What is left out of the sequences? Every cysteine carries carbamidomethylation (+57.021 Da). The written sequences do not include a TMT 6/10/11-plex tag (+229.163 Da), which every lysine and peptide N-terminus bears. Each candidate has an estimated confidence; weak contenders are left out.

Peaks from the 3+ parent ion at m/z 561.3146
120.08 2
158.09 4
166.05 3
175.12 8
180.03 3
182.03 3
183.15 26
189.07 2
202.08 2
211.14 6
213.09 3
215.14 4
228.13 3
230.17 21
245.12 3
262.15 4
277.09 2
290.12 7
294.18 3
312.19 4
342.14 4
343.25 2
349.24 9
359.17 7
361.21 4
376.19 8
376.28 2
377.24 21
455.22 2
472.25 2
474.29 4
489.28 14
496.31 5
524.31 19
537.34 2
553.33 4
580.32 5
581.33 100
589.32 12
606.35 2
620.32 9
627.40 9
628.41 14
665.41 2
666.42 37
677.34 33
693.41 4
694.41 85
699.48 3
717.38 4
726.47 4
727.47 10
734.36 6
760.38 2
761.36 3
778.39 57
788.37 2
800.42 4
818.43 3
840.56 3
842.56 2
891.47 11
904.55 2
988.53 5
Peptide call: FFGLPITGMLNSR (very strong, 99%)
PTMs: only the fixed ones; Cleavages seen: 12 of 12; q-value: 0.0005; Protein match: Matrilysin (MMP7, P09237); Species: Homo sapiens
Fragment assignments: {"b3": 581.33, "b4": 694.41, "y7": 778.39, "a4": 666.42, "y6": 677.34, "LP-CO internal": 183.15, "b1": 377.24, "cleaved tag": 230.17, "b2": 524.31, "y4": 489.28, "y8": 891.47, "y5": 620.32, "a1": 349.24, "y3": 376.19, "y1": 175.12, "TGM internal": 290.12, "y3-NH3": 359.17, "LP internal": 211.14, "y9": 988.53, "a2": 496.31, "y2": 262.15, "a3": 553.33, "y1-NH3": 158.09, "IT internal": 215.14, "PIT internal": 312.19, "PIT-H2O internal": 294.18, "y2-NH3": 245.12, "y7-NH3": 761.36, "LN internal": 228.13, "y4-NH3": 472.25, "y7-H2O": 760.38, "b6": 904.55, "Imm-F": 120.08, "NS internal": 202.08, "GM internal": 189.07}

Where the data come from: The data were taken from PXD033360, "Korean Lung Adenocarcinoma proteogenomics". Sample origin: Homo sapiens. Conditions of this sample: material: lung tissue; clinical group: never-smoker lung adenocarcinoma without EGFR or ALK alteration; extract: tryptic peptides, high-pH reversed-phase fraction, global proteome; fraction: 12. Digested with trypsin. The peptide ions were fragmented by HCD; the mass spectrometer was Q Exactive.